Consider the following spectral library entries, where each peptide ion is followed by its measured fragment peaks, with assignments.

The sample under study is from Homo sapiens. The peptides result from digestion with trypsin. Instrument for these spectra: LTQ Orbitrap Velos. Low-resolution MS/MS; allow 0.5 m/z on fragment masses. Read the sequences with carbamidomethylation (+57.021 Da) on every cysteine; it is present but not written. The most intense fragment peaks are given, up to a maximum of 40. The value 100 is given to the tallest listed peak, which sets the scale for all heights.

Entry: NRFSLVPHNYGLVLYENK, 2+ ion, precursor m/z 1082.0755
	601.8; 11
	618.3; 23 <b5>
	653.9; 12
	669.8; 17
	689.3; 23 <a6>
	690.5; 10
	699.7; 17
	700.4; 17 <b6-NH3>
	717.3; 89 <b6>
	718.4; 27 <b6 isotope>
	733.9; 10
	805.9; 19 <b14++>
	894.7; 10
	920.0; 11
	951.6; 38 <b8>
	956.7; 22
	1009.3; 39 <b17++>
	1017.8; 22
	1025.0; 13 <y17++>
	1039.6; 10
	1055.4; 13
	1063.9; 24
	1065.0; 64
	1270.7; 9
	1286.4; 59
	1287.7; 16
	1321.9; 10
	1328.7; 10
	1349.9; 19
	1350.6; 23
	1398.7; 10 <b12>
	1428.5; 15
	1429.3; 10
	1446.5; 100 <y12>
	1447.4; 33 <y12 isotope>
	1497.6; 21 <b13>
	1545.8; 12 <y13>
	1610.7; 24 <b14>
	1773.9; 14 <b15>
	1903.1; 10 <b16>
Confidence in the match: high

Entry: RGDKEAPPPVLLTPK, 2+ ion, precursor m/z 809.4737
	329.3; 11 <b3>
	532.6; 5
	586.5; 4 <b5>
	622.5; 5
	629.5; 6 <a6>
	637.3; 11 <b12++>
	657.3; 5 <b6>
	678.7; 8
	679.4; 6
	687.8; 19 <b13++>
	692.1; 4
	702.9; 4 <y13++>
	736.5; 29 <b14++ or b7-H2O>
	745.1; 100
	746.0; 4
	756.4; 5
	757.2; 8
	759.7; 20
	779.0; 8
	787.5; 7
	791.9; 19
	797.1; 6
	799.8; 20
	800.7; 81 <precursor-H2O++>
	961.6; 7 <y9>
	974.0; 9
	974.8; 6
	1001.4; 5
	1003.0; 6
	1129.5; 4
	1130.4; 5
	1160.3; 6
	1161.4; 6
	1273.6; 7 <b12>
	1289.8; 9 <y12>
	1290.7; 6 <y12 isotope>
	1356.6; 15 <b13-H2O>
	1357.8; 4
	1374.8; 11 <b13>
	1375.7; 7 <b13 isotope>
Confidence in the match: high

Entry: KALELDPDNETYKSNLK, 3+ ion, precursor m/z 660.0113
	413.1; 8
	427.2; 9 <y7++>
	461.4; 9
	471.2; 9
	517.8; 8
	522.5; 7
	523.6; 12
	528.9; 16
	548.7; 100 <y9++>
	549.5; 12
	563.3; 15 <b10++>
	566.1; 9
	574.8; 7
	589.1; 15 <y5>
	596.5; 7
	615.3; 8
	624.6; 11
	632.2; 9
	641.8; 9
	646.0; 60
	648.1; 35
	650.7; 12
	651.7; 10
	752.2; 12 <y6>
	768.8; 20 <y13++>
	824.2; 10
	825.4; 9
	833.8; 19 <y14++>
	853.3; 14 <y7>
	854.4; 9 <y7 isotope>
	859.6; 10 <b15++>
	882.4; 31 <b8>
	888.8; 9
	889.8; 34 <y15++>
	890.4; 18
	907.9; 7
	916.4; 13 <b16++ or y16-H2O++>
	925.5; 90 <y16++>
	926.6; 8
	1308.6; 16 <y11>
Confidence in the match: high

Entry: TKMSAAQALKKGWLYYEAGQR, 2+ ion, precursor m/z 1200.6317
	431.3; 25 <y4>
	701.3; 13 <b7-NH3>
	789.3; 18 <b8>
	886.4; 17 <y7>
	887.4; 11 <y7 isotope>
	902.5; 37 <b9>
	996.4; 11
	1003.4; 11
	1030.4; 39 <b10>
	1031.5; 17 <b10 isotope>
	1086.1; 17 <y19++>
	1137.4; 11
	1157.1; 12
	1158.5; 43 <b11>
	1159.6; 25 <b11 isotope>
	1167.9; 25
	1170.7; 31
	1179.2; 32
	1180.8; 16
	1182.6; 22
	1183.8; 28
	1185.5; 25 <y9>
	1242.6; 100 <y10>
	1243.5; 24 <y10 isotope>
	1341.9; 10
	1370.7; 75 <y11>
	1371.6; 38 <y11 isotope>
	1498.5; 40 <y12>
	1499.6; 36 <y12 isotope>
	1514.8; 13 <b14>
	1551.2; 11
	1611.7; 17 <y13>
	1612.5; 11 <y13 isotope>
	1678.7; 11
	1682.9; 27 <y14>
	1683.8; 17 <y14 isotope>
	1841.8; 13
	1903.4; 11
	1969.8; 17 <b17>
	1970.9; 26 <b17 isotope>
Confidence in the match: high